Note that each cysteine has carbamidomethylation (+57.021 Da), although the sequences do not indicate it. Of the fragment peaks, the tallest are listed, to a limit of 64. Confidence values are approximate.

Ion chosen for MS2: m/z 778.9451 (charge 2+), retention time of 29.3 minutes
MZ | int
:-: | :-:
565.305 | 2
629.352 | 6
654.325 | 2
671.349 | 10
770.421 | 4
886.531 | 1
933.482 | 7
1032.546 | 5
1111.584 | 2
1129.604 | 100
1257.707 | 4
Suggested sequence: ISVKPVYVPTSPNR
ID confidence: 0.90
Lower-ranked matches: none
Modified residues: none
Calculated monoisotopic mass: 1555.8722 Da
Backbone bonds with an ion: 6 of 13
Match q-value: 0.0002
Order not fixed by the main ion series: I1-V3, P9-R14
Peak annotations: y10^2 = 565.305, y11^2 = 629.352, y6-17 = 654.325, y6 = 671.349, y7 = 770.421, y8 = 933.482, y9 = 1032.546, y10-18 = 1111.584, y10 = 1129.604, y11 = 1257.707

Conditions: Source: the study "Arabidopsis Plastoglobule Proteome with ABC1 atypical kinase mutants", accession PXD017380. Organism: Arabidopsis thaliana. Experimental condition: strain: Col-0; time: 2.5 weeks growth; medium: soil, 16 hour photoperiod. Enzyme: trypsin. Spectra from Q Exactive.